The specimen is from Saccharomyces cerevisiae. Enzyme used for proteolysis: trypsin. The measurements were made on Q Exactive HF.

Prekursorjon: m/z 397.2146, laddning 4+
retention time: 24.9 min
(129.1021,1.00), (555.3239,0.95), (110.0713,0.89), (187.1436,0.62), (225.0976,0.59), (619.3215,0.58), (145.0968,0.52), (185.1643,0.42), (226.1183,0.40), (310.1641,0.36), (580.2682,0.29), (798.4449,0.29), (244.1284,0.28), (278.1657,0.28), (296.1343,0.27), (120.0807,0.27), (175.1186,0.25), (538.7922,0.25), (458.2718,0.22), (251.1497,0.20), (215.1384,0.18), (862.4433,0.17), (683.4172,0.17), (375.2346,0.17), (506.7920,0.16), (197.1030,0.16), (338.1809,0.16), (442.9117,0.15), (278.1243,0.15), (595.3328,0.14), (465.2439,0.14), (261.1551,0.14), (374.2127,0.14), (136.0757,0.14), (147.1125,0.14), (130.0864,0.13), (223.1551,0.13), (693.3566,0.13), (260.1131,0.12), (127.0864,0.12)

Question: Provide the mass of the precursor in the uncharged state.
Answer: 1584.829 Da, the result of (m/z minus 1.00728) times 4.

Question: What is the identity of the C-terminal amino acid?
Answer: That is arginine (R).

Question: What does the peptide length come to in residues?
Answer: It contains 14 residues.

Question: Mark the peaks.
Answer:
175.1186  y1 +R
375.2346  y3 +IS
619.3215  y5 +PM[Oxidation]
310.1641  y5(2+)
374.2127  y6(2+) +K
862.4433  y7 +D
538.7922  y9(2+) +TI
595.3328  y10(2+) +L
442.9117  y11(3+) +H
458.2718  y4-CH4SO
555.3239  y5-CH4SO
278.1657  y5-CH4SO(2+)
683.4172  y6-CH4SO
798.4449  y7-CH4SO
506.7920  y9-CH4SO(2+)
145.0968  a2
278.1243  internal ASH-H2O
296.1343  internal ASH
338.1809  internal SHL
110.0713  immonium H

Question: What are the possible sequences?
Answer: TASHLTIDKPM[Oxidation]ISR (prob. 99%)

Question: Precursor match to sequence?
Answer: Calc. m/z 397.2146, error -0.1 ppm.

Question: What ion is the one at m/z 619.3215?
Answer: The ion y5 gives the peak at m/z 619.3215; it corresponds to the last 5 residues (PMISR), charge 1+.

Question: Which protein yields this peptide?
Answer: MAP-homologous protein 1 (MHP1, P43638), residues 588 to 601.